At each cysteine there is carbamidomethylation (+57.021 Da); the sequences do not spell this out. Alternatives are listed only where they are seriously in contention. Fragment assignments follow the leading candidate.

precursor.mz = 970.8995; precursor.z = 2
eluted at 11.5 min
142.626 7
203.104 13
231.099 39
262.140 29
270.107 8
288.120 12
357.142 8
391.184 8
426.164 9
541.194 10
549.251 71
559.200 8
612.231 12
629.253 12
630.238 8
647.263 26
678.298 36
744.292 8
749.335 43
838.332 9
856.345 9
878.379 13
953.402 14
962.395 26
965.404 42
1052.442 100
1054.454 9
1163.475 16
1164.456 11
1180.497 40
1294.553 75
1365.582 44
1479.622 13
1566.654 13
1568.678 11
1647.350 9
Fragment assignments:
y2 +DK 262.140
y3 +E 391.184
y5 +GT 549.251
y6 +E 678.298
y7 +A 749.335
y8 +E 878.379
y9 +S 965.404
y10 +S 1052.442
y11 +Q 1180.497
y12 +N 1294.553
y13 +A 1365.582
y14 +N 1479.622
y15 +S 1566.654
b2 +TE 231.099
b3 +G 288.120
b7 647.263
y11-NH3 1163.475
b3-H2O 270.107
b4-H2O 357.142
b6-NH3 559.200
b7-H2O 629.253
b7-NH3 630.238
b8-NH3 744.292
a2 203.104
precursor-NH3++ 962.395
Candidate: TEGSSNANQSSEAEGTEDK (99%)
Modifications: none; Calculated monoisotopic mass: 1939.7879 Da; Precursor error: -1.8 ppm; Bonds covered: 15 of 18; Species: Nezara viridula; Residues whose order the peaks leave open: T1-E2, G15-T16, D18-K19

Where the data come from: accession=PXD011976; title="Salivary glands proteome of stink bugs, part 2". The biological source of the sample is Nezara viridula. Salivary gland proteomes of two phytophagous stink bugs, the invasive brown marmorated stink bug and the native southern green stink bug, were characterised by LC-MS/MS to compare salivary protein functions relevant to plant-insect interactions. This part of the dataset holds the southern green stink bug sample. Sample conditions: material: salivary glands; sex and stage: mature female; extract: soluble protein extract, trypsin digest. Cleaved with trypsin. Data were collected on Q Exactive Plus.